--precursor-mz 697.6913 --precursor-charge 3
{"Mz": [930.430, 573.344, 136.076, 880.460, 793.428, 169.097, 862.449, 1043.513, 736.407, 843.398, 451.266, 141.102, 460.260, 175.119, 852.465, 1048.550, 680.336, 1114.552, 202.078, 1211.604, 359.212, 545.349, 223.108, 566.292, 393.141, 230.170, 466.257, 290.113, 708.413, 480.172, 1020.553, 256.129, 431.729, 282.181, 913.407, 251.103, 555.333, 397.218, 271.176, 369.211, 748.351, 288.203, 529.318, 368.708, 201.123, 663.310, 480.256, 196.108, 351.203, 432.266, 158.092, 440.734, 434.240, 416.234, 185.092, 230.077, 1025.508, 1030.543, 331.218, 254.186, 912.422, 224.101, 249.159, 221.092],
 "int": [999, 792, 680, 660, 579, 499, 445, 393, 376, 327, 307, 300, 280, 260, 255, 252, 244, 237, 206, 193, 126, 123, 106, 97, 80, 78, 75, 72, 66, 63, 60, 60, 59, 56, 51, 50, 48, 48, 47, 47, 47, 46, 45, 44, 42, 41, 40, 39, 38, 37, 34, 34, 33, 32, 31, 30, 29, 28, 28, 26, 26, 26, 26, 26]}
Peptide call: [TMT6plex]-ETLYGSPAISYNDYLR - 50%; else [TMT6plex]-ETIYGSPAISYNDYLR - 50%
Precursor neutral mass: 2090.052 Da
Peak annotations (best match):
* 930.430 = y7+
* 573.344 = b3+
* 136.076 = imm. Y
* 880.460 = b6+
* 793.428 = b5+
* 169.097 = internal-PA
* 862.449 = b6-H2O+
* 1043.513 = y8+
* 736.407 = b4+
* 843.398 = y6+
* 451.266 = y3+
* 141.102 = internal-PA-CO
* 460.260 = b2+
* 175.119 = y1+
* 852.465 = a6+
* 1048.550 = b8+
* 680.336 = y5+
* 1114.552 = y9+
* 1211.604 = y10+
* 359.212 = b1+
* 545.349 = a3+
* 223.108 = internal-SY-CO
* 566.292 = y4+
* 393.141 = internal-YND
* 230.170 = intact tag
* 708.413 = a4+
* 480.172 = internal-SYND
* 1020.553 = a8+
* 256.129 = internal-SPA
* 282.181 = internal-PAI
* 913.407 = y7-NH3+
* 251.103 = internal-SY
* 555.333 = b3-H2O+
* 271.176 = y2-NH3+
* 369.211 = internal-SPAI
* 288.203 = y2+
* 201.123 = internal-IS
* 663.310 = y5-NH3+
* 432.266 = a2+
* 158.092 = y1-NH3+
* 434.240 = y3-NH3+
* 185.092 = internal-SP
* 230.077 = internal-ND
* 1025.508 = y8-H2O+
* 1030.543 = b8-H2O+
* 331.218 = a1+
* 912.422 = y7-H2O+
* 221.092 = internal-YG

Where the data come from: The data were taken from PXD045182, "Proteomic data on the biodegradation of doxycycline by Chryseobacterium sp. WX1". Derived from Chryseobacterium sp. P567. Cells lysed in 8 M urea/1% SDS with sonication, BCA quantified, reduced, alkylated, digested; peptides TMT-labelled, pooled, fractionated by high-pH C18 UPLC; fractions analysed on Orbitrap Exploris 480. Sample details: strain: WX1; material: cells; time: 24 h; medium: doxycycline degradation medium. Proteolysis: trypsin. Which instrument and fragmentation? Orbitrap Exploris 480 and HCD.